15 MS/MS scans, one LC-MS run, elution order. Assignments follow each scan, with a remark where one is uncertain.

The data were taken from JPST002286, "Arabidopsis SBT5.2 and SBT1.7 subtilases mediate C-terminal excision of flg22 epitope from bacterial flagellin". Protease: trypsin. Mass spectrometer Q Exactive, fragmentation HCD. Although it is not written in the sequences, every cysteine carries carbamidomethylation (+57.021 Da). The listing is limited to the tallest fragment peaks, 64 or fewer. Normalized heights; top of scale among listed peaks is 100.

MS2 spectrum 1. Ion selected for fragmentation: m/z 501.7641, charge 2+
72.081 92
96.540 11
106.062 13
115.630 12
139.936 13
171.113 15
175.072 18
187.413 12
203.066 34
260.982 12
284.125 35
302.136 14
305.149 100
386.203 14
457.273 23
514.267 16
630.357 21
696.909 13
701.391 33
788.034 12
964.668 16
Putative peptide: DSVAVQQQK
Certainty: very likely, 90%
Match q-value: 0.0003 | Measured neutral mass: 1001.514 Da
Ion assignments: y5+ 630.357, y6+ 701.391, b2+ 203.066, b3+ 302.136, y3-NH3+ 386.203, y4-NH3+ 514.267, b3-H2O+ 284.125, a2+ 175.072, internal-VA 171.113, V immonium 72.081

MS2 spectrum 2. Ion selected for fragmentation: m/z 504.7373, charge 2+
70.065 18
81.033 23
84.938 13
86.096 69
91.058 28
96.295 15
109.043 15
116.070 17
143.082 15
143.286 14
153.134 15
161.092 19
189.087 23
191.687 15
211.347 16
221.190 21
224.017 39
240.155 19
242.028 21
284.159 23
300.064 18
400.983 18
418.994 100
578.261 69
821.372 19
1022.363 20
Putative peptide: STIEPCSSK
Certainty: very likely, 90%
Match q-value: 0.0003 | Measured neutral mass: 1007.460 Da
Ion assignments: y5+ 578.261, b2+ 189.087, b3-H2O+ 284.159, a2+ 161.092, P immonium 70.065, L/I immonium 86.096

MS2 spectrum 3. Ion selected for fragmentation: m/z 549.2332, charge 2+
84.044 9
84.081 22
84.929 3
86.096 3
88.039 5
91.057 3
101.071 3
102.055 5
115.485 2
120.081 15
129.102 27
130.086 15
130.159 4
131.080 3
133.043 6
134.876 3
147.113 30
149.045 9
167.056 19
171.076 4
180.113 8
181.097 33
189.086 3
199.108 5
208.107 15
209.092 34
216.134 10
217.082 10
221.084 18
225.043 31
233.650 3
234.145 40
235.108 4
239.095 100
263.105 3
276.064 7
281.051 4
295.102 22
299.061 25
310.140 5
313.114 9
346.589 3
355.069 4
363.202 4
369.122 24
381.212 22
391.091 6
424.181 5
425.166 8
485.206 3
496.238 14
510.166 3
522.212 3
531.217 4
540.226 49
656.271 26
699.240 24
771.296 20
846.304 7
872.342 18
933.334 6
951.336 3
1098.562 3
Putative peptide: QPTDCDFSK
Certainty: near certain, 99%
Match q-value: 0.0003 | Measured neutral mass: 1096.452 Da
Ion assignments: y1+ 147.113, y2+ 234.145, y3+ 381.212, y4+ 496.238, y5+ 656.271, y6+ 771.296, y7+ 872.342, y8++ 485.206, b8+ 951.336, y1-H2O+ 129.102, y1-NH3+ 130.086, y2-H2O+ 216.134, y3-H2O+ 363.202, b2-H2O+ 208.107, b2-NH3+ 209.092, b3-NH3+ 310.140, b4-H2O+ 424.181, b4-NH3+ 425.166, b6-H2O+ 699.240, b7-H2O+ 846.304, b8-H2O+ 933.334, a1+ 101.071, precursor-H2O++ 540.226, internal-PT-H2O 181.097, internal-TD-CO 189.086, internal-PT 199.108, internal-TD 217.082, internal-FS 235.108, internal-DC 276.064, internal-DCD 391.091, internal-CDFS 510.166, Q-NH3 immonium 84.044, K-NH3 immonium 84.081, D immonium 88.039, F immonium 120.081, C(cam) immonium 133.043

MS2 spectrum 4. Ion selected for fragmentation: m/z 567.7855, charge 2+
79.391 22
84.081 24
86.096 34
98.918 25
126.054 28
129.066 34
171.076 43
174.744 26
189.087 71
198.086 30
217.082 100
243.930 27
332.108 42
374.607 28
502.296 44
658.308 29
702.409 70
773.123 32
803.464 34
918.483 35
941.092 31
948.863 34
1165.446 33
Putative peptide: TDDTTVQNLK
Certainty: very likely, 90%
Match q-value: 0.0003 | Measured neutral mass: 1133.556 Da
Ion assignments: y4+ 502.296, y6+ 702.409, y7+ 803.464, y8+ 918.483, b2+ 217.082, b3+ 332.108, a2+ 189.087, K-NH3 immonium 84.081, L/I immonium 86.096

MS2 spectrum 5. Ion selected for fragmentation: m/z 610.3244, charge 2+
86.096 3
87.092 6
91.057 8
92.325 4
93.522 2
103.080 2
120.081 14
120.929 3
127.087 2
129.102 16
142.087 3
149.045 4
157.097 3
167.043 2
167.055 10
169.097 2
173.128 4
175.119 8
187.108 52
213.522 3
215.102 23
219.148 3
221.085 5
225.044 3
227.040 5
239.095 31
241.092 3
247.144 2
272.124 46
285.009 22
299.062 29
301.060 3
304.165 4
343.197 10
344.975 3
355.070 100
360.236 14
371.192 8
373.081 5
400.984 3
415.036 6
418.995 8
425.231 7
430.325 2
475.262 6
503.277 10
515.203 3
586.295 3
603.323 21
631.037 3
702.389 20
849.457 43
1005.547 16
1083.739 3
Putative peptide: DVGVFVQDGKR
Certainty: near certain, 99%
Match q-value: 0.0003 | Measured neutral mass: 1218.634 Da
Ion assignments: y1+ 175.119, y3+ 360.236, y4+ 475.262, y5+ 603.323, y6+ 702.389, y7+ 849.457, y7++ 425.231, y9+ 1005.547, y9++ 503.277, b2+ 215.102, b3+ 272.124, b4+ 371.192, y5-NH3+ 586.295, a2+ 187.108, a4+ 343.197, internal-VG-CO 129.102, internal-VG 157.097, internal-VF-CO 219.148, internal-VF 247.144, internal-GVF 304.165, F immonium 120.081

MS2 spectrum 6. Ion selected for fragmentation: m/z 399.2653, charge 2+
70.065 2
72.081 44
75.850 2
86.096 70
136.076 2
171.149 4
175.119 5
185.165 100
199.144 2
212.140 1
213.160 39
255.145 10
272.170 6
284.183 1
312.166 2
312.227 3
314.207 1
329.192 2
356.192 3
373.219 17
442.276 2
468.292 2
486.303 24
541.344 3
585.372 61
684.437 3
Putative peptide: LVVITPR
Certainty: near certain, 99%
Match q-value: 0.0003 | Measured neutral mass: 796.516 Da
Ion assignments: y1+ 175.119, y2+ 272.170, y3+ 373.219, y4+ 486.303, y5+ 585.372, y6+ 684.437, b2+ 213.160, b3+ 312.227, y2-NH3+ 255.145, y3-NH3+ 356.192, y4-H2O+ 468.292, y5-H2O++ 284.183, a2+ 185.165, internal-VV-CO 171.149, internal-VV 199.144, internal-VIT 314.207, P immonium 70.065, V immonium 72.081, L/I immonium 86.096

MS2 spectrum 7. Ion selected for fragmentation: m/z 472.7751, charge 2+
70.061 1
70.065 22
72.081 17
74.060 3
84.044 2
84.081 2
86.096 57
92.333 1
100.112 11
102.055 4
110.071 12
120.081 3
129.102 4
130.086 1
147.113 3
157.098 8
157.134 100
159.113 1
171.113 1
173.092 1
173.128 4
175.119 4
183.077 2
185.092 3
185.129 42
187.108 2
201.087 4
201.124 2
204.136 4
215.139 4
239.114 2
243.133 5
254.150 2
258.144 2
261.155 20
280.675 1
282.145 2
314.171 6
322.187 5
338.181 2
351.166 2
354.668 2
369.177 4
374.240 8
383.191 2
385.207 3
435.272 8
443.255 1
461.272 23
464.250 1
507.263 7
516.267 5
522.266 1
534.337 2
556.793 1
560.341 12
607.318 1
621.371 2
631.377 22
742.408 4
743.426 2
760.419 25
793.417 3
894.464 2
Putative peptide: ALEAVSLGGK
Certainty: near certain, 99%
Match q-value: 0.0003 | Measured neutral mass: 943.536 Da
Ion assignments: y1+ 147.113, y2+ 204.136, y3+ 261.155, y4+ 374.240, y5+ 461.272, y6+ 560.341, y6++ 280.675, y7+ 631.377, y8+ 760.419, b2+ 185.129, b3+ 314.171, b4+ 385.207, y1-H2O+ 129.102, y1-NH3+ 130.086, y2-NH3+ 187.108, y8-H2O+ 742.408, a2+ 157.134, internal-AV 171.113, internal-EA-CO 173.092, internal-SL-CO 173.128, internal-EA-H2O 183.077, internal-EA 201.087, internal-SL 201.124, internal-LE-CO 215.139, internal-LE 243.133, internal-AVS 258.144, V immonium 72.081, E-H2O immonium 84.044, K-NH3 immonium 84.081, L/I immonium 86.096, E immonium 102.055
Likely co-fragmented peptide: SPTVHTGDSVIFR/3 at m/z 472.58, with y1+ 175.119, b2+ 185.092, y2+ 322.187, y3+ 435.272, b5+ 522.266, y4+ 534.337, y5+ 621.371, y7+ 793.417, y8+ 894.464

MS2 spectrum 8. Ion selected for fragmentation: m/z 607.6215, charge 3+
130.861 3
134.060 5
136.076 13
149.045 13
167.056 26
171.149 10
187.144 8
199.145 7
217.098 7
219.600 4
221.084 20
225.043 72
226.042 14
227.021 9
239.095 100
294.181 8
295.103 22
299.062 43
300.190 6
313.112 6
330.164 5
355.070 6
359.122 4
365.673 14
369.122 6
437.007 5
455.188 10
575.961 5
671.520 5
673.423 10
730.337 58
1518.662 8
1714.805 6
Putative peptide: VVTIDGYEDVPQNDEK
Certainty: toss-up, 60%
Measured neutral mass: 1819.843 Da
Ion assignments: y6+ 730.337, y6++ 365.673, b2+ 199.145, b3+ 300.190, a2+ 171.149, internal-TID 330.164, internal-NDE 359.122, internal-PQND 455.188, Y immonium 136.076

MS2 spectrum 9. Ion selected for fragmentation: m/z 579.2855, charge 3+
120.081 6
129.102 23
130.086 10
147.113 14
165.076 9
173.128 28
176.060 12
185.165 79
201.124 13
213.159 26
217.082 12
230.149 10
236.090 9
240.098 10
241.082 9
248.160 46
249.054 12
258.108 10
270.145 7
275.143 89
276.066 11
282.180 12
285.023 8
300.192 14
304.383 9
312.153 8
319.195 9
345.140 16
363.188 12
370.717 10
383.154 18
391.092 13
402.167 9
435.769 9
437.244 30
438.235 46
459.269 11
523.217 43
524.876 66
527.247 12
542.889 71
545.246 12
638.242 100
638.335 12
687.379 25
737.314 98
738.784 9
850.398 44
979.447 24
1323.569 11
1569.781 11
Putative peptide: LVSLSEQELVDCDTK
Certainty: near certain, 99%
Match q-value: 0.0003 | Measured neutral mass: 1734.835 Da
Ion assignments: y1+ 147.113, y2+ 248.160, y3+ 363.188, y4+ 523.217, y5+ 638.242, y6+ 737.314, y7+ 850.398, y8+ 979.447, y11+ 1323.569, b2+ 213.159, b3+ 300.192, y1-H2O+ 129.102, y1-NH3+ 130.086, y2-H2O+ 230.149, y9-H2O++ 545.246, b3-H2O+ 282.180, a2+ 185.165, internal-SL-CO 173.128, internal-SL 201.124, internal-SE 217.082, internal-EQ-H2O 240.098, internal-EQ 258.108, internal-DC 276.066, internal-SEQ 345.140, internal-DCD 391.092

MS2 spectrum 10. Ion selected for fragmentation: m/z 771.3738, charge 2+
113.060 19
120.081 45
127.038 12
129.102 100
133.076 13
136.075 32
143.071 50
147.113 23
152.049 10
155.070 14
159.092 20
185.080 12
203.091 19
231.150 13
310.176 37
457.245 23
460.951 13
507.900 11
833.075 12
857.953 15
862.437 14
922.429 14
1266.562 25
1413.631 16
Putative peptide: KFSGEMEIYFYK
Certainty: near certain, 99%
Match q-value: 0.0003 | Measured neutral mass: 1540.733 Da
Ion assignments: y1+ 147.113, y2+ 310.176, y3+ 457.245, y6+ 862.437, y10+ 1266.562, y11+ 1413.631, b8+ 922.429, y1-H2O+ 129.102, F immonium 120.081, Y immonium 136.075

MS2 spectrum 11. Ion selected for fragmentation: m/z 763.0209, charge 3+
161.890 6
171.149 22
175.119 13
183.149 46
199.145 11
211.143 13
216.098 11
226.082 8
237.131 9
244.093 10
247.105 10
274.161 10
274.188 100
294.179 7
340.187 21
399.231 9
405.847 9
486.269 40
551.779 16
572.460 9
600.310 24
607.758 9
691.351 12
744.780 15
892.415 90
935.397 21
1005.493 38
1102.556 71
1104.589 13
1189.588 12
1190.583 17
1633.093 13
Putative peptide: VVNEGGYTDYSPIEYNPDVR
Certainty: near certain, 99%
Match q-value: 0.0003 | Measured neutral mass: 2286.041 Da
Ion assignments: y1+ 175.119, y2+ 274.188, y4+ 486.269, y5+ 600.310, y7+ 892.415, y8+ 1005.493, y9+ 1102.556, y9++ 551.779, y10+ 1189.588, b2+ 199.145, b9+ 935.397, a2+ 171.149, internal-PI-CO 183.149, internal-PI 211.143, internal-NE-CO 216.098, internal-NE-H2O 226.082, internal-NE 244.093, internal-PIE 340.187, y10+ iso1 1190.583

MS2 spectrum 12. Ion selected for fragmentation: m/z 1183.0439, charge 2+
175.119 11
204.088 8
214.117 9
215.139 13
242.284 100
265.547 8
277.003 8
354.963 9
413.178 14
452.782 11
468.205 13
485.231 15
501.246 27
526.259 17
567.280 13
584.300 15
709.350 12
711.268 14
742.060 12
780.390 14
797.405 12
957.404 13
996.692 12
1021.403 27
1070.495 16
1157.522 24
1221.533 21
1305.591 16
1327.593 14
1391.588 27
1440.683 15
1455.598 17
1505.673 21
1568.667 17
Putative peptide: AIADNVNVLSM(+15.99)SLGGGM(+15.99)SDYYR
Certainty: very likely, 90%
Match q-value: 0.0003 | Measured neutral mass: 2364.073 Da
Ion assignments: y1+ 175.119, y3+ 501.246, y9+ 1021.403, y11+ 1221.533, y13+ 1455.598, y14+ 1568.667, b5+ 485.231, b6+ 584.300, b8+ 797.405, y9-CH4SO+ 957.404, y10-CH4SO+ 1070.495, y11-CH4SO+ 1157.522, y13-CH4SO+ 1391.588, b5-NH3+ 468.205, b6-NH3+ 567.280, b8-NH3+ 780.390

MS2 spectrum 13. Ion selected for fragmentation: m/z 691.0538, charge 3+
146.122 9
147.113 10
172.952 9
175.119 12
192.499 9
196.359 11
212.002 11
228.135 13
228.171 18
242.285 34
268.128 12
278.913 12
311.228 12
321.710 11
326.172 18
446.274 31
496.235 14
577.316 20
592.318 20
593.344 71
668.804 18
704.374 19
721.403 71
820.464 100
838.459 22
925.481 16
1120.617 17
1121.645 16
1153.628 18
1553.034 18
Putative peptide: VKPLDPTSINSVVQFGTLR
Certainty: very likely, 90%
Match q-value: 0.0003 | Measured neutral mass: 2070.140 Da
Ion assignments: y1+ 175.119, y4+ 446.274, y5+ 593.344, y6+ 721.403, y7+ 820.464, y10+ 1120.617, b2+ 228.171, b8+ 838.459, y6-NH3+ 704.374, internal-IN 228.135, internal-PLD 326.172

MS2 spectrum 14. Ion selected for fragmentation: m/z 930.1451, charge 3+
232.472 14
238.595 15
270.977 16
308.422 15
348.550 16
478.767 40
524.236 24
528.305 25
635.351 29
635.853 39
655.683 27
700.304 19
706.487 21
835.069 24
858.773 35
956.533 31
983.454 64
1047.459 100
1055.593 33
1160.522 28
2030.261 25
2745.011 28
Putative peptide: QQRPLAVYVVDM(+15.99)VLLPGEM(+15.99)FGEHK
Certainty: toss-up, 60%
Measured neutral mass: 2787.413 Da
Ion assignments: y9+ 1047.459, y9++ 524.236, y10+ 1160.522, b8+ 956.533, b8++ 478.767, b9+ 1055.593, b9++ 528.305, b11++ 635.351, y9-CH4SO+ 983.454, b11++ iso1 635.853

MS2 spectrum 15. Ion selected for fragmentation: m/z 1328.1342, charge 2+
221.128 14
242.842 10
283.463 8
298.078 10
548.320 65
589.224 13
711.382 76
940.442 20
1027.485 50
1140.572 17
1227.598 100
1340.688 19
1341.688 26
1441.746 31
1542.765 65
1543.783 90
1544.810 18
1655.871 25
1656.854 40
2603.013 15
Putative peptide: FTFGDGPDYLTTISLSNDYPIYR
Certainty: very likely, 90%
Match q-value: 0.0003 | Measured neutral mass: 2654.254 Da
Ion assignments: y4+ 548.320, y5+ 711.382, y7+ 940.442, y8+ 1027.485, y9+ 1140.572, y10+ 1227.598, y11+ 1340.688, y12+ 1441.746, y13+ 1542.765, y14+ 1655.871, a2+ 221.128, y11+ iso1 1341.688